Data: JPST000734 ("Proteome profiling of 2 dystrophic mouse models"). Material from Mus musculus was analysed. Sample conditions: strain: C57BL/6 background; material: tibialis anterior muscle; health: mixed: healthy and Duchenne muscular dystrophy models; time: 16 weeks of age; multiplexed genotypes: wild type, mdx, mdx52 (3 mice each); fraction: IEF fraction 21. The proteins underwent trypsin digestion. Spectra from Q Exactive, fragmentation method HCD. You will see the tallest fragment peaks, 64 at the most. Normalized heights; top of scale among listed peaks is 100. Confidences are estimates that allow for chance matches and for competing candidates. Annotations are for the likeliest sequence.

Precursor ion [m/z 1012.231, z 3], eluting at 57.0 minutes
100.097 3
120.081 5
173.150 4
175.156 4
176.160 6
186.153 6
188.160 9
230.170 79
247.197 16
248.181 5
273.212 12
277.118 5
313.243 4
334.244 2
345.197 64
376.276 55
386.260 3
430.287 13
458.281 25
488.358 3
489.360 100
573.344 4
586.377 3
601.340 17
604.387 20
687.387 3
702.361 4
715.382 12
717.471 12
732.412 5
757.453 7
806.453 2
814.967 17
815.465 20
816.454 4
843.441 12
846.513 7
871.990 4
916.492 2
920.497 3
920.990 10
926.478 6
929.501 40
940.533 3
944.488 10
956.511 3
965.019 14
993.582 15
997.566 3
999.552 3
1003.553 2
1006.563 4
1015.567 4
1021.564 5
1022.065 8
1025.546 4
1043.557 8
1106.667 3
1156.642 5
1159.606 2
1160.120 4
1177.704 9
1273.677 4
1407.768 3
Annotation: y1 = 376.276 | y2 = 489.360 | y3 = 604.387 | y4 = 717.471 | y5 = 846.513 | y6 = 993.582 | y7 = 1106.667 | y8 = 1177.704 | b1 = 345.197 | b2 = 458.281 | b3 = 601.340 | b4 = 715.382 | b5 = 843.441 | b6 = 944.488 | b7 = 1043.557 | b8 = 1156.642 | b9 2+ = 757.453 | b10 2+ = 814.967 | b11 2+ = 871.990 | b12 2+ = 929.501 | b13 2+ = 965.019 | b14 2+ = 1021.564 | b18 2+ = 1273.677 | y3-H2O = 586.377 | b6-H2O = 926.478 | b7-H2O = 1025.546 | b10-NH3 2+ = 806.453 | b12-H2O 2+ = 920.497 | b12-NH3 2+ = 920.990 | b13-NH3 2+ = 956.511 | a2 = 430.287 | a3 = 573.344 | a4 = 687.387 | a6 = 916.492 | a7 = 1015.567 | precursor-NH3 3+ = 1006.563 | int(FE) = 277.118 | int(K[+229.1629]DND) = 702.361 | Imm-F = 120.081 | whole tag = 230.170 | b10 2+ isotope = 815.465 | b14 2+ isotope = 1022.065
Best match: [+229.1629]-DIE[+14.0157]NQTVLK[+229.1629]DNDAIFEIDIK[+229.1629]
Reliability: 90%
Elemental formula: C127[13C]12H227N28[15N]3O43; Calculated monoisotopic mass: 3033.6843 Da; Matched intensity: 86%; Bonds covered: 19 of 19; Protein match: Titin (Ttn, A2ASS6); Precursor neutral mass: 3033.671 Da; Order not shown by the fragments: none